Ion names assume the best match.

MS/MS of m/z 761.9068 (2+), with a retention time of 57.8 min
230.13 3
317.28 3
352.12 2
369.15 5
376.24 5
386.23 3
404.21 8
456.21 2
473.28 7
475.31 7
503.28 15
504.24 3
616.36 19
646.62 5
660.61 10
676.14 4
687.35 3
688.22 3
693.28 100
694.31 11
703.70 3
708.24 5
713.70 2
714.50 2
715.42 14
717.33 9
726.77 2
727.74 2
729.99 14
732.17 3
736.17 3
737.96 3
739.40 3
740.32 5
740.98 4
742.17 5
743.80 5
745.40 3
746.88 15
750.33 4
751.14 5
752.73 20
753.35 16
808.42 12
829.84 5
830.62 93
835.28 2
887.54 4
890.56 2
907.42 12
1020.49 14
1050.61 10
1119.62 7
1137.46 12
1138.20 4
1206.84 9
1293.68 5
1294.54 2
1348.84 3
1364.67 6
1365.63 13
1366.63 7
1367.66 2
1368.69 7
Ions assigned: 473.28 = y(4) | 693.28 = y(6) +GY | 808.42 = y(7) +D | 907.42 = y(8) +V | 1020.49 = y(9) +L | 317.28 = b(1) +(tmt)-S | 404.21 = b(2) +S | 503.28 = b(3) +V | 616.36 = b(4) +L | 715.42 = b(5) +V | 830.62 = b(6) +D | 887.54 = b(7) +G | 1050.61 = b(8) +Y | 1137.46 = b(9) +S | 369.15 = y(3)-NH3 | 456.21 = y(4)-NH3 | 376.24 = a(2) | 475.31 = a(3) | 687.35 = a(5) | 752.73 = precursor-H2O++ | 504.24 = b(3) M+1 | 694.31 = y(6) M+1
Top hit: (tmt)-SSVLVDGYSPNR (99%)
Molecular formula: C63[13C]4H108N17[15N]O22 | Mass error: +0.0 ppm | Matched intensity: 63% | Bonds covered: 9 of 11 | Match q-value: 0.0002 | Species: Homo sapiens | Precursor neutral mass: 1521.799 Da | Stretches of unproven order: P10-R12

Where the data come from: This one is from Homo sapiens. The sample: material: bronchoalveolar lavage fluid supernatant; mixed groups: active TB pretreatment and end of treatment in one TMT set; extract: albumin and IgG depleted, C18 StageTip fractionated peptides; fraction: fraction 3. Proteins were proteolysed with trypsin. The measurements used Orbitrap Fusion Lumos as the mass spectrometer and CID for fragmentation. MS2 resolution: low (0.5 m/z tolerance).